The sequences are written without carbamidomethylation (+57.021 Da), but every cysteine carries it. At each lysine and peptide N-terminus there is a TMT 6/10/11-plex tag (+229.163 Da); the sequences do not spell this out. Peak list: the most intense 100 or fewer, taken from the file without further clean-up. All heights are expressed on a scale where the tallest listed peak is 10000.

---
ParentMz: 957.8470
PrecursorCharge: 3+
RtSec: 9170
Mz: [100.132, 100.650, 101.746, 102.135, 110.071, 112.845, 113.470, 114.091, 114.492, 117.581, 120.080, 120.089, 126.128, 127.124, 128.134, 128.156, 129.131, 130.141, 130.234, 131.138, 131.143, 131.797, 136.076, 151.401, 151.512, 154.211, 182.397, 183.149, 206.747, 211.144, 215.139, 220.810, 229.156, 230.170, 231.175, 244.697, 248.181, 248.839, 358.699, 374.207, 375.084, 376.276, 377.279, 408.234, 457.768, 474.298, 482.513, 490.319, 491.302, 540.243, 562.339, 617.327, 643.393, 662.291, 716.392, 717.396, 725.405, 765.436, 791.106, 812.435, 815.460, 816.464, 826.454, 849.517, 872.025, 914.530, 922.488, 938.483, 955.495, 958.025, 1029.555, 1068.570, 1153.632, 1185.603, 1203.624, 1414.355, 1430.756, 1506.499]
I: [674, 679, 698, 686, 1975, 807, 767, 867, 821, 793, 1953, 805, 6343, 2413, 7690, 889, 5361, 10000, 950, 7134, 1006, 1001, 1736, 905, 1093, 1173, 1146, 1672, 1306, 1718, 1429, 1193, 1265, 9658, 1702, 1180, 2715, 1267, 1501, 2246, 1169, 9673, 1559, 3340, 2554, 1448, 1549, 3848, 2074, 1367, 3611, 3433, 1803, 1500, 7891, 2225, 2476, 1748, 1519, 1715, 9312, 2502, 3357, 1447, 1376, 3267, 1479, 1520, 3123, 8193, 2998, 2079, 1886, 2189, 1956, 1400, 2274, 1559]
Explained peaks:
y1 376.28
y2 491.30
y3 562.34
y4 725.41
y5 826.45
y6 955.50
y7 1068.57
b4 617.33
b5 716.39
b6 815.46
b7 914.53
b8 1029.56
b10 1203.62
b12 1430.76
b10-H2O 1185.60
internal-PL-CO 183.15
internal-PL 211.14
internal-PLY 374.21
immonium Y 136.08
whole tag 230.17
reporter 126.13
reporter 127.12
reporter 128.13
reporter 129.13
reporter 130.14
reporter 131.14
reporter 131.14
whole tag M+1 231.18
y1 M+1 377.28
b5 M+1 717.40
b6 M+1 816.46
First choice: GGSWVVVDSSINPLYIETYADK
How sure: confident
Chemical formula: C126[13C]8H205N27[15N]2O40
Monoisotopic mass: 2870.5108 Da
Mass error: +2.9 ppm
Explained intensity: 63%
Bonds covered: 14 of 21
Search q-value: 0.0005
Precursor neutral mass: 2870.519 Da

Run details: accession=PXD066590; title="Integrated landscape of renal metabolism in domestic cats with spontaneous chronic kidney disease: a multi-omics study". Sample source (organism): Felis catus. Conditions of this sample: material: kidney medulla. Digestion of the proteins employed trypsin. For these measurements the instrument was Orbitrap Fusion Lumos.